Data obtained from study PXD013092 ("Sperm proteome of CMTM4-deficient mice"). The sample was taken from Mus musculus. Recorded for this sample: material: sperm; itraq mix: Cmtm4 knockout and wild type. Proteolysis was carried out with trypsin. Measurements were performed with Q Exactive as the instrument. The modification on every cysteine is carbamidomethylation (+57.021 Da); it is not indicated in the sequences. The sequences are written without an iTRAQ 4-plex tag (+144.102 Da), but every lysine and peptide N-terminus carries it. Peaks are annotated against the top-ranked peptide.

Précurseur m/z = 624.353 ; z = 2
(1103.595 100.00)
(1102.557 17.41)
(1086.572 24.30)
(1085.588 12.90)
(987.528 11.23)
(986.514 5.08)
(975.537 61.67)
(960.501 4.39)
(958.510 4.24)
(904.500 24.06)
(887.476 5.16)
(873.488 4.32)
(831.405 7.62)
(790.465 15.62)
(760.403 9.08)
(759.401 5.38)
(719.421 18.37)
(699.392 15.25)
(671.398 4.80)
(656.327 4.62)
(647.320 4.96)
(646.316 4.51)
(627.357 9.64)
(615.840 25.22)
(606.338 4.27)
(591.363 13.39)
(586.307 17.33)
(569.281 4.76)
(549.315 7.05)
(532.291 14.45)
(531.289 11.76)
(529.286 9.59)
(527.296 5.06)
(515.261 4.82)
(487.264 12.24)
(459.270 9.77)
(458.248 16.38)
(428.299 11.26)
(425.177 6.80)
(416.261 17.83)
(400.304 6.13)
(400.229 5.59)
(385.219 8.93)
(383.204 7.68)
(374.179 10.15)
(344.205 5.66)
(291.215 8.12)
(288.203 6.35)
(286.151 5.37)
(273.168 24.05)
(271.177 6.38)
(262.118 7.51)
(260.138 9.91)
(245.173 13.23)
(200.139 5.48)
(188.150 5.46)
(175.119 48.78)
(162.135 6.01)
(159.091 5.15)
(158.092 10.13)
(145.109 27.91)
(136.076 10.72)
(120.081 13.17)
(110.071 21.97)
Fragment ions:
y1 175.12
y2 288.20
y4 549.32
y6 719.42
y7 790.47
y8 904.50
y9 975.54
b1 273.17
b2 344.21
b3 458.25
b4 529.29
b5 586.31
b6 699.39
b8 960.50
y1-NH3 158.09
y2-NH3 271.18
y3-NH3 385.22
y4-NH3 532.29
y8-NH3 887.48
y9-NH3 958.51
b5-NH3 569.28
a1 245.17
a6 671.40
precursor-NH3++ 615.84
internal FN 262.12
imm(F) 120.08
tag ion 145.11
First choice: QANAGLFNLR [very high]
Mods: only the fixed ones
Molecular formula: C52[13C]3H90N17[15N]O15
Matched intensity: 50%
From protein: Thimet oligopeptidase (Thop1, Q8C1A5)
Protein's organism: Mus musculus
Measured neutral mass: 1246.691 Da
Order not fixed by the main ion series: F7-N8